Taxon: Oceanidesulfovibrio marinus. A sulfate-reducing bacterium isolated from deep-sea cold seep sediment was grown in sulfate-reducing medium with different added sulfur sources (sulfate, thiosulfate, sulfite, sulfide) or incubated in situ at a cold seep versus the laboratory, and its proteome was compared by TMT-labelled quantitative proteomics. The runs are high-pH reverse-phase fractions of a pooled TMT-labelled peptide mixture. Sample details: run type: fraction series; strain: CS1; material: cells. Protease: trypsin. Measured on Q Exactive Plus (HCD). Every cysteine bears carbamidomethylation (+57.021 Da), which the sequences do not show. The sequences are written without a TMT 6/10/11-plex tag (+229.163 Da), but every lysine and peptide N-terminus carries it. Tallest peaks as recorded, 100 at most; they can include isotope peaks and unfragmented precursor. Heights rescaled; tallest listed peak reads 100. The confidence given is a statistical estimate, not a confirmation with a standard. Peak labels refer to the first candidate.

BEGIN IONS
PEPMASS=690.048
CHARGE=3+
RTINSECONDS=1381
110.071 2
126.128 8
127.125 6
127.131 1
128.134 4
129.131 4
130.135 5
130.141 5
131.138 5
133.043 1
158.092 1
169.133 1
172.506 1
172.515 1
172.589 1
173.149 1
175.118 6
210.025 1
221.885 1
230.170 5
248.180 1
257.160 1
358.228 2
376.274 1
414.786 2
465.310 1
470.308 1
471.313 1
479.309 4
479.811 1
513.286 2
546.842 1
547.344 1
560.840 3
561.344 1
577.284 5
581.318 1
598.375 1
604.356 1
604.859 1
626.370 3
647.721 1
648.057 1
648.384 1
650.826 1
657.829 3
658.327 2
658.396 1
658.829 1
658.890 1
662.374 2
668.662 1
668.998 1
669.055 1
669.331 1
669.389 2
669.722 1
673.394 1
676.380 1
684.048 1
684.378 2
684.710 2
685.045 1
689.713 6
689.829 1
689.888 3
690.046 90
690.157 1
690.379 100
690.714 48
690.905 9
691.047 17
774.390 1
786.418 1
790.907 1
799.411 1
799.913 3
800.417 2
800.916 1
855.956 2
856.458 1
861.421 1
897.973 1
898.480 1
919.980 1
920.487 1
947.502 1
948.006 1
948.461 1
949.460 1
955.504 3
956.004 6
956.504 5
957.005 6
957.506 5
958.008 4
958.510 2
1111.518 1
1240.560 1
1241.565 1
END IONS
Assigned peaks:
m/z 175.118: y1
m/z 470.308: y4
m/z 774.390: y7
m/z 861.421: y8
m/z 948.461: y9
m/z 1111.518: y10
m/z 1240.560: y11
m/z 799.411: y12(2+)
m/z 855.956: y13(2+)
m/z 358.228: b1
m/z 414.786: b3(2+)
m/z 479.309: b4(2+)
m/z 560.840: b5(2+)
m/z 604.356: b6(2+)
m/z 676.380: b8(2+)
m/z 799.913: b10(2+)
m/z 897.973: b12(2+)
m/z 947.502: b13(2+)
m/z 158.092: y1-NH3
m/z 257.160: y2-NH3
m/z 790.907: b10-H2O(2+)
m/z 684.048: p-H2O(3+)
m/z 690.046: p(3+)
m/z 133.043: imm. C(cam)
m/z 230.170: intact tag
m/z 126.128: reporter ion
m/z 127.125: reporter ion
m/z 127.131: reporter ion
m/z 128.134: reporter ion
m/z 129.131: reporter ion
m/z 130.135: reporter ion
m/z 130.141: reporter ion
m/z 131.138: reporter ion
m/z 479.811: b4(2+) M+1
m/z 561.344: b5(2+) M+1
m/z 604.859: b6(2+) M+1
m/z 684.378: p-H2O(3+) M+1
m/z 684.710: p-H2O(3+) M+2
m/z 685.045: p-H2O(3+) M+3
m/z 690.379: p(3+) M+1
m/z 690.714: p(3+) M+2
m/z 691.047: p(3+) M+3
m/z 800.417: b10(2+) M+1
m/z 800.916: b10(2+) M+2
m/z 856.458: y13(2+) M+1
m/z 898.480: b12(2+) M+1
m/z 948.006: b13(2+) M+1
m/z 949.460: y9 M+1
m/z 1241.565: y11 M+1
Peptide call: QLKEYSSGSCPVVR
Estimated confidence: 0.99
Runners-up: n/a
Modifications: only the fixed ones
Calculated mass: 2067.1189 Da
Share of listed intensity explained: 78%
Cleavages seen: 11 of 13
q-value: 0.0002
From protein: Pyrroline-5-carboxylate reductase (proC, A0A6P1ZEE9)
Protein positions: 101-114
Protein's organism: Oceanidesulfovibrio marinus
Measured neutral mass: 2067.122 Da
Order not shown by the fragments: S9-C10, P11-V12